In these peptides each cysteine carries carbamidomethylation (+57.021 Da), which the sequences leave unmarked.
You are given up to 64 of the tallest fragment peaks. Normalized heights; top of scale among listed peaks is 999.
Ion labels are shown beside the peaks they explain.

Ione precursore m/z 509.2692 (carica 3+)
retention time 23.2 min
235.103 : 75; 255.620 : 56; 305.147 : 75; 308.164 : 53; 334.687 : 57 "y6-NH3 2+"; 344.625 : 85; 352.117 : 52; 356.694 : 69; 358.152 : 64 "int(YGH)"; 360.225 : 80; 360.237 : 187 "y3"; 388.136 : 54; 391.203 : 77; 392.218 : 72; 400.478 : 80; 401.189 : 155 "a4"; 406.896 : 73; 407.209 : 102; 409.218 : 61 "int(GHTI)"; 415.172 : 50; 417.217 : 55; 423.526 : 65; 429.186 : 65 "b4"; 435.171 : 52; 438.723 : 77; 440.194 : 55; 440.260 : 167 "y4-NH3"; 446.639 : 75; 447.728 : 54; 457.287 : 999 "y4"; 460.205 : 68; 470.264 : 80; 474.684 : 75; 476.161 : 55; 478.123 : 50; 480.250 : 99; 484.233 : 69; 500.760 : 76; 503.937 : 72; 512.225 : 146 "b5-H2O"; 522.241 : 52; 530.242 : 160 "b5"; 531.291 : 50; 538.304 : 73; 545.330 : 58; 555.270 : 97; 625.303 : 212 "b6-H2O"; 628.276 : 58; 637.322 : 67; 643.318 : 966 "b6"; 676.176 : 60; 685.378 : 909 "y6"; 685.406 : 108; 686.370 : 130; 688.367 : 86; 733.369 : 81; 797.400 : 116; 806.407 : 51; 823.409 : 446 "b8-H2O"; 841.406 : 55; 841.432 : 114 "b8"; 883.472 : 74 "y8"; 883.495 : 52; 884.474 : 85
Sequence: AYGHTIPTPMPGKR
How sure: 0.90
Other possibilities: none in contention
Mods: none
Calculated monoisotopic mass: 1524.7871 Da
Mass error: -0.9 ppm
Bonds covered: 6 of 13
Organism: Caulobacter vibrioides
Precursor neutral mass: 1524.786 Da

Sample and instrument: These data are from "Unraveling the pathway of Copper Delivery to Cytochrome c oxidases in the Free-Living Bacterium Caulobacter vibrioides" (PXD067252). Sample origin: Caulobacter vibrioides NA1000. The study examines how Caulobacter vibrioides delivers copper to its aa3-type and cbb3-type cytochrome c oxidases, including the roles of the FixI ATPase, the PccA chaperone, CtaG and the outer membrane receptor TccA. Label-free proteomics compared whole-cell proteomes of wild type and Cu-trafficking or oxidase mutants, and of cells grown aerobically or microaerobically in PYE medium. Experimental condition: strain: NA1000; material: whole cells. The proteins were cleaved with trypsin. The peptides were measured on timsTOF Pro.